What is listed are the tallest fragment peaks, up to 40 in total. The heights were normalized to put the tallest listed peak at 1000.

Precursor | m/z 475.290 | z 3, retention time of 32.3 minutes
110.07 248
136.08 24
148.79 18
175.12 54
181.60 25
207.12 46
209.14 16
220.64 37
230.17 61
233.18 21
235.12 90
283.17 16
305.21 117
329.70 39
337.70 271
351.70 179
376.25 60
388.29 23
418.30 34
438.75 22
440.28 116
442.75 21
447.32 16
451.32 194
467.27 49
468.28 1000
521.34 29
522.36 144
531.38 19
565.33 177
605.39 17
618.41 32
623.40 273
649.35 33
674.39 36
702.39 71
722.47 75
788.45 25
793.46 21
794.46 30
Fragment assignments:
y1 +K(+304.21): 451.32
y2 +A: 522.36
y3 +T: 623.40
y4 +V: 722.47
b1 +(+304.21)-Y: 468.28
b2 +P: 565.33
b3 +H: 702.39
b3^2: 351.70
y3-18: 605.39
b5-18^2: 442.75
a1: 440.28
a3: 674.39
internal PH-28: 207.12
internal PH: 235.12
imm. H: 110.07
imm. Y: 136.08
intact tag: 305.21
First choice: (+304.21)-YPHVTAK(+304.21), 99%
Elemental formula: C54[13C]14H108N12[15N]4O16
Calculated mass: 1422.8480 Da
Explained intensity: 75%
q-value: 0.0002

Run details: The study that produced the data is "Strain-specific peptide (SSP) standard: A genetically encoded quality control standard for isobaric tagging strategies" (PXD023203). The sample under study is from Mus musculus. The peptides result from digestion with trypsin. The mass spectrometer used was Orbitrap Eclipse, with HCD as the fragmentation method.